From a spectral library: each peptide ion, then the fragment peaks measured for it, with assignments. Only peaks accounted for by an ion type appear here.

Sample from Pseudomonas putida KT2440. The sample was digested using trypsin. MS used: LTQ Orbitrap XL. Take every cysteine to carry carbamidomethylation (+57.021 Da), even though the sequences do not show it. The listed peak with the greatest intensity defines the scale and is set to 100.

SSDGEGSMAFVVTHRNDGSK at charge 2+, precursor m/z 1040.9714
* 291.17 | 25 "y3"
* 803.39 | 17 "y15++"
* 813.39 | 7 "y7"
* 895.89 | 24 "b17++"
* 896.42 | 100 "y17++"
* 914.44 | 57 "y8"
* 953.94 | 13 "y18++"
* 1013.51 | 45 "y9"
* 1031.96 | 81 "precursor-H2O++"
* 1112.58 | 24 "y10"
* 1259.65 | 50 "y11"
* 1330.67 | 27 "y12"
* 1790.76 | 6 "b17"
Confidence: firm

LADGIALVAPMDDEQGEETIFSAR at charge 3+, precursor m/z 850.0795
* 175.12 | 18 "y1"
* 246.16 | 5 "y2"
* 333.19 | 29 "y3"
* 344.13 | 10 "int(PMD)"
* 357.18 | 21 "b4"
* 470.26 | 5 "b5"
* 480.26 | 76 "y4"
* 541.30 | 21 "b6"
* 593.34 | 12 "y5"
* 654.38 | 18 "b7"
* 694.38 | 42 "y6"
* 753.45 | 12 "b8"
* 823.43 | 48 "y7"
* 862.87 | 60 "y15++"
* 898.39 | 38 "y16++"
* 952.47 | 17 "y8"
* 1009.49 | 100 "y9"
* 1137.55 | 21 "y10"
* 1496.64 | 17 "y13"
Confidence: firm